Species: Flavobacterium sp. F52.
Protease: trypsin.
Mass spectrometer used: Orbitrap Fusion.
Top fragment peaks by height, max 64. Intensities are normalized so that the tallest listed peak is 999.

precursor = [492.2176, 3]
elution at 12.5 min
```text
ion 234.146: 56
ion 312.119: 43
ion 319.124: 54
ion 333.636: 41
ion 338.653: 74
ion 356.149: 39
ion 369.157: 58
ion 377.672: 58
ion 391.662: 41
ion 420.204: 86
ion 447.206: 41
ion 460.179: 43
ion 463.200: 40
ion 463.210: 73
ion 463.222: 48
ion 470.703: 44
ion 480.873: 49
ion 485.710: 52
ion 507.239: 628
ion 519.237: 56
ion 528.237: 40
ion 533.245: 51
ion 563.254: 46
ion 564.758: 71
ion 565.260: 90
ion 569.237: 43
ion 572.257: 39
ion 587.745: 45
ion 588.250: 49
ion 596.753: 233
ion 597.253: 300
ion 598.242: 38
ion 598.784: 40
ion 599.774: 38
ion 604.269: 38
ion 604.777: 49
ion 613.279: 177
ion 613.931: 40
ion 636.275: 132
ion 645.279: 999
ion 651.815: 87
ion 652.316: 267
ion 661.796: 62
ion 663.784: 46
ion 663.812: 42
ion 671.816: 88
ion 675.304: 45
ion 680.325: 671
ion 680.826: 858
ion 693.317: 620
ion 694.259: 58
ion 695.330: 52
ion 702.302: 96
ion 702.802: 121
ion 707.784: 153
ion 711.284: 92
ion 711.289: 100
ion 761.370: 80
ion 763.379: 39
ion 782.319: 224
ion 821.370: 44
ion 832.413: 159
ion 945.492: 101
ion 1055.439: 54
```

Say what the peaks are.
y2+ (234.146) | b6-NH3++ (319.124) | y6-NH3++ (338.653) | b7++ (356.149) | b8++ (391.662) | b4+ (420.204) | WSAD internal (460.179) | b5+ (507.239) | y11-CH4SO++ (564.758) | y11-CH4SO++ isotope (565.260) | y11-H2O++ (587.745) | y11-NH3++ (588.250) | y11++ (596.753) | y11++ isotope (597.253) | y12-CH4SO++ (613.279) | y12-H2O++ (636.275) | y12++ (645.279) | y6-H2O+ (675.304) | y6+ (693.317) | b7-NH3+ (694.259) | y13++ (702.302) | y13++ isotope (702.802) | b7+ (711.289) | b8+ (782.319) | y8+ (821.370) | b10+ (1055.439)

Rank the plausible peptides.
ANPHSM(+15.99)GAWSADSK - 0.99

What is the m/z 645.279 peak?
The peak at m/z 645.279 is y12++: the last 12 residues (PHSMGAWSADSK), charge 2+.

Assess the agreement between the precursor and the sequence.
A theoretical m/z of 492.2175 puts the error at +0.2 ppm.